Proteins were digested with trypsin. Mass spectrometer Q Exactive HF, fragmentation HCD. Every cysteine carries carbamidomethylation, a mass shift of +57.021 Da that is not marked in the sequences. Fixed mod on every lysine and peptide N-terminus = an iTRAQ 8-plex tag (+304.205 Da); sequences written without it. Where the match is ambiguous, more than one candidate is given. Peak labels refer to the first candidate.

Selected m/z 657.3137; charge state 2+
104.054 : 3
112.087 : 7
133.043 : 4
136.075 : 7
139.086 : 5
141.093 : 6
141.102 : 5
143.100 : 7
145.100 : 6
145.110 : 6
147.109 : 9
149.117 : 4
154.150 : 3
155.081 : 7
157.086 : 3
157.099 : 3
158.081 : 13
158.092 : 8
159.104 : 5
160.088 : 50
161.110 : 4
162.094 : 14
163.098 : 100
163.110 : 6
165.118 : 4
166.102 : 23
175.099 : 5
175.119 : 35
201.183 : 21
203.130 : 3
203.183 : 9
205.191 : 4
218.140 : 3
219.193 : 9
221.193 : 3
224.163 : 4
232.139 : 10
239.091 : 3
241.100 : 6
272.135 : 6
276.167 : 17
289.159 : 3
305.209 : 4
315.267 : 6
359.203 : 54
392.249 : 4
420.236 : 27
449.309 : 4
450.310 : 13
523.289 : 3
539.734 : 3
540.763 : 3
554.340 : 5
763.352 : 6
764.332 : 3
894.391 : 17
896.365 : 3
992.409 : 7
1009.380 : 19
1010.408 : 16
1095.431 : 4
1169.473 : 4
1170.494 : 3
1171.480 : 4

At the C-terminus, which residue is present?
Arginine, written R.

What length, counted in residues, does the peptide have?
It contains 9 residues.

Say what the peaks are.
175.119 -> y1; 289.159 -> y2; 763.352 -> y7; 894.391 -> y8; 420.236 -> b1; 158.092 -> y1-NH3; 272.135 -> y2-NH3; 392.249 -> a1; 523.289 -> a2; 104.054 -> imm(M); 112.087 -> imm(R-NH3); 133.043 -> imm(C(cam))

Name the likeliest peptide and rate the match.
DMGGTCVNR
Conf.: 95%

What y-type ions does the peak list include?
y1, y2, y7 and y8.

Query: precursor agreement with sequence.
Calculated m/z 657.3158 implies an error of -3.2 ppm.

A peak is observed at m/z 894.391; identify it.
Ion: y8. m/z: 894.391. Corresponds to the last 8 residues (MGGTCVNR), charge 1+.